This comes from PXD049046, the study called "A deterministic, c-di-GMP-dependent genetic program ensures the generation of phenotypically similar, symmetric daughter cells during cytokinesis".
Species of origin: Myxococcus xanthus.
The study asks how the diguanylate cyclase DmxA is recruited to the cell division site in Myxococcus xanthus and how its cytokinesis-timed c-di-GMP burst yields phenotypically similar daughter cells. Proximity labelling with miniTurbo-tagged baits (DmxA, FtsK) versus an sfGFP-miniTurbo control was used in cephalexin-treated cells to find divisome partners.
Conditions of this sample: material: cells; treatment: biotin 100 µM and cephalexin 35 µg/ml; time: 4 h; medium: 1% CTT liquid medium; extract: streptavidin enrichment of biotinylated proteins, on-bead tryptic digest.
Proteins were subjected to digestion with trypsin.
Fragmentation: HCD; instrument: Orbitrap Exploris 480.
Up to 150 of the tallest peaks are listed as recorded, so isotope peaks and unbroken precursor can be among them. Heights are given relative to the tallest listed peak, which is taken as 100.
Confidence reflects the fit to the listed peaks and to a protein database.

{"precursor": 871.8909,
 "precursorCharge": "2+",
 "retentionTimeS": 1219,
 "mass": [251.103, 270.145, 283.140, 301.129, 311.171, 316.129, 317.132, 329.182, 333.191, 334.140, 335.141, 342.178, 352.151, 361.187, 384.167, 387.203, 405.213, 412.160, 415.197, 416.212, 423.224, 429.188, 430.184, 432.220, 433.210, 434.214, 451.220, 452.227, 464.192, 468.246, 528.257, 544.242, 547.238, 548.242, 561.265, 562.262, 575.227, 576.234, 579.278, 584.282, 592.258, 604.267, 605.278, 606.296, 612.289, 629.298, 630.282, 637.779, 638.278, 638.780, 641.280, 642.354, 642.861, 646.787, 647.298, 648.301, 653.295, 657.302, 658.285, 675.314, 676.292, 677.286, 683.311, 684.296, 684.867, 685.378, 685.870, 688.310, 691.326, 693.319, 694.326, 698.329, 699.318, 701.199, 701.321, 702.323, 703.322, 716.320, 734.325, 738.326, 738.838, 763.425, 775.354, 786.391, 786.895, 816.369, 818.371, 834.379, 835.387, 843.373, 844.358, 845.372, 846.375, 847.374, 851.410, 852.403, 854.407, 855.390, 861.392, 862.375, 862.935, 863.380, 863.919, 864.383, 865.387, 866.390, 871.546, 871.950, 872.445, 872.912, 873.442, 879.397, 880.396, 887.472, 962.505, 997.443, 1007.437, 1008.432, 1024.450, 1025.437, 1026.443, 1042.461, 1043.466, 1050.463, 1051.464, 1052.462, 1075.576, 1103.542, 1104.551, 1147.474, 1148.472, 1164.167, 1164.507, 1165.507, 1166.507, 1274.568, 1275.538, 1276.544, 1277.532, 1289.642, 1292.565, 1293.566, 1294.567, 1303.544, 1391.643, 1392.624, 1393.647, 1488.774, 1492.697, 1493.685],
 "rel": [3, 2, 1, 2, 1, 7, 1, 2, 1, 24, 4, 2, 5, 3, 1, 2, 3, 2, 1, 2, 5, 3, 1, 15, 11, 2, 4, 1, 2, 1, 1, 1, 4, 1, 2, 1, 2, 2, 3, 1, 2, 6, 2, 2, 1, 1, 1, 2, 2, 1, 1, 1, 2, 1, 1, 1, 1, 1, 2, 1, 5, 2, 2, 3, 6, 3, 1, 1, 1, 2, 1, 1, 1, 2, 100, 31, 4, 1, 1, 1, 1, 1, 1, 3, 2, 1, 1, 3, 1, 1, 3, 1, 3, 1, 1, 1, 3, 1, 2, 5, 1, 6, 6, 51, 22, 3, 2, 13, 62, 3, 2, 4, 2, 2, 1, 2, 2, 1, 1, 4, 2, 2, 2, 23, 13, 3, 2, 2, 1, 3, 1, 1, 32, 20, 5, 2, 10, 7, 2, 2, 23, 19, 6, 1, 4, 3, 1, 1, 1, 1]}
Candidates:
#1 YSTVQNWYPGDAEGR | very strong, 99%
PTMs: none | Precursor error: -1.4 ppm | Explained intensity: 71% | Measured neutral mass: 1741.767 Da
Matched peaks:
  361.187 y(3)
  432.220 y(4)
  604.267 y(6)
  701.321 y(7)
  864.383 y(8)
  1050.463 y(9)
  1164.507 y(10)
  1292.565 y(11)
  646.787 y(11)++
  1391.643 y(12)
  251.103 b(2)
  352.151 b(3)
  451.220 b(4)
  579.278 b(5)
  693.319 b(6)
  879.397 b(7)
  1042.461 b(8)
  415.197 y(4)-NH3
  683.311 y(7)-H2O
  684.296 y(7)-NH3
  846.375 y(8)-H2O
  1147.474 y(10)-NH3
  1275.538 y(11)-NH3
  637.779 y(11)-H2O++
  638.278 y(11)-NH3++
  738.326 y(13)-NH3++
  334.140 b(3)-H2O
  433.210 b(4)-H2O
  561.265 b(5)-H2O
  675.314 b(6)-H2O
  676.292 b(6)-NH3
  861.392 b(7)-H2O
  862.375 b(7)-NH3
  1024.450 b(8)-H2O
  1025.437 b(8)-NH3
  423.224 a(4)
  851.410 a(7)
  863.380 prec-NH3++
  301.129 NW internal
  311.171 TVQ-H2O internal
  329.182 TVQ internal
  342.178 VQN internal
  416.212 STVQ internal
  429.188 QNW internal
  464.192 NWY internal
  528.257 VQNW internal
  335.141 b(3)-H2O 13C
  434.214 b(4)-H2O 13C
  452.227 b(4) 13C
  638.780 y(11)-NH3++ 13C
  694.326 b(6) 13C
  702.323 y(7) 13C
  703.322 y(7) 13C2
  847.374 y(8)-H2O 13C
  865.387 y(8) 13C
  866.390 y(8) 13C2
  880.396 b(7) 13C
  1026.443 b(8)-NH3 13C
  1043.466 b(8) 13C
  1051.464 y(9) 13C
  1052.462 y(9) 13C2
  1148.472 y(10)-NH3 13C
  1165.507 y(10) 13C
  1166.507 y(10) 13C2
  1276.544 y(11)-NH3 13C
  1293.566 y(11) 13C
  1294.567 y(11) 13C2